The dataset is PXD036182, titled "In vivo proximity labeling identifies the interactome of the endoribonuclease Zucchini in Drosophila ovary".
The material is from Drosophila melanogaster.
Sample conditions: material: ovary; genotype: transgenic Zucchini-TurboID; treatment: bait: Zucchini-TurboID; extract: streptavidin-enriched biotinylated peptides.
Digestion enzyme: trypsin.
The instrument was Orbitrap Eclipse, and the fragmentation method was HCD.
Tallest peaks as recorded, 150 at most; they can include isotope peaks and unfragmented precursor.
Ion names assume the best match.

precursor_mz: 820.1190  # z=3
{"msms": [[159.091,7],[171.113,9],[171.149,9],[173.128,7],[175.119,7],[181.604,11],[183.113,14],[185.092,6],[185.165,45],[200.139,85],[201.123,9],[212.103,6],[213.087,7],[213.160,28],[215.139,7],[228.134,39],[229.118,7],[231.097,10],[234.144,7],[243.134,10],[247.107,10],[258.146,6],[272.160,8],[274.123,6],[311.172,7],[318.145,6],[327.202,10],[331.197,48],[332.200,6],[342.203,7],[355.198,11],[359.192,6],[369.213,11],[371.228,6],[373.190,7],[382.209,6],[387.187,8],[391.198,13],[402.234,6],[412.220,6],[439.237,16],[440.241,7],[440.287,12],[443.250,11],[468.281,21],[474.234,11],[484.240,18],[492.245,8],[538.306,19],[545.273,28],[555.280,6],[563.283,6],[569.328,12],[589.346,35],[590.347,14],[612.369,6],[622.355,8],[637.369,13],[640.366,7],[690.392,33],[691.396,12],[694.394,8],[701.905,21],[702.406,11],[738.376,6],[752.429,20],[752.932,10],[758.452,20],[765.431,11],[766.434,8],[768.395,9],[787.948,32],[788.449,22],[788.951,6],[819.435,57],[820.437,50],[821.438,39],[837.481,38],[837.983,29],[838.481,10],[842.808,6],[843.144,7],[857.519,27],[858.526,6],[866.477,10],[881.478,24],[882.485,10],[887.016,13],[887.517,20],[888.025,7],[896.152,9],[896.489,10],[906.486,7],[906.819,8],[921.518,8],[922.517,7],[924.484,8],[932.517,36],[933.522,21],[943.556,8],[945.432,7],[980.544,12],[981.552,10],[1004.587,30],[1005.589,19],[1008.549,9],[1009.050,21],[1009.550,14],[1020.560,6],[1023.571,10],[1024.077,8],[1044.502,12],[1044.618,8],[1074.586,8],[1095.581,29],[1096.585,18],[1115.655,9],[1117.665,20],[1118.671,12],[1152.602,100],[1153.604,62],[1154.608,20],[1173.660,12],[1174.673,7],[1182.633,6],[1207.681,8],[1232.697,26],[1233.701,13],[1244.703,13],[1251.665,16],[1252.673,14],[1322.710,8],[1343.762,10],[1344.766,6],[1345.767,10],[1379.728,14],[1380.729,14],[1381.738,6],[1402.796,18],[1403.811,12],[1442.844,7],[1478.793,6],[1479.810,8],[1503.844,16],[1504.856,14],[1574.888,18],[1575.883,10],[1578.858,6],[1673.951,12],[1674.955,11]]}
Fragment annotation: 175.119 -> y1+ | 589.346 -> y5+ | 690.392 -> y6+ | 932.517 -> y8+ | 1095.581 -> y9+ | 1152.602 -> y10+ | 1251.665 -> y11+ | 1322.710 -> y12+ | 1379.728 -> y13+ | 1478.793 -> y14+ | 1008.549 -> y19++ | 213.160 -> b2+ | 342.203 -> b3+ | 443.250 -> b4+ | 768.395 -> b7+ | 881.478 -> b8+ | 980.544 -> b9+ | 1207.681 -> b12+ | 185.165 -> a2+ | 228.134 -> internal VGA | 327.202 -> internal VVGA | 391.198 -> internal AVGY | 439.237 -> internal PPMI | 538.306 -> internal PPMIV | 637.369 -> internal PPMIVV | 440.241 -> internal PPMI 13C | 590.347 -> y5+ 13C | 691.396 -> y6+ 13C | 882.485 -> b8+ 13C | 933.522 -> y8+ 13C | 981.552 -> b9+ 13C | 1009.050 -> y19++ 13C | 1009.550 -> y19++ 13C2 | 1096.585 -> y9+ 13C | 1153.604 -> y10+ 13C | 1154.608 -> y10+ 13C2 | 1252.673 -> y11+ 13C | 1380.729 -> y13+ 13C | 1381.738 -> y13+ 13C2
Call: VLETPPMIVVGAVGYIETPFGLR
Match probability: 99%
Formula: C115H184N26O31S | Monoisotopic mass: 2457.3342 Da | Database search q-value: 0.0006 | Measured neutral mass: 2457.335 Da | Peptide ends: one end was not made by the enzyme | Order taken from the database: V1-L2, P5-M7, I16-E17, P19-L22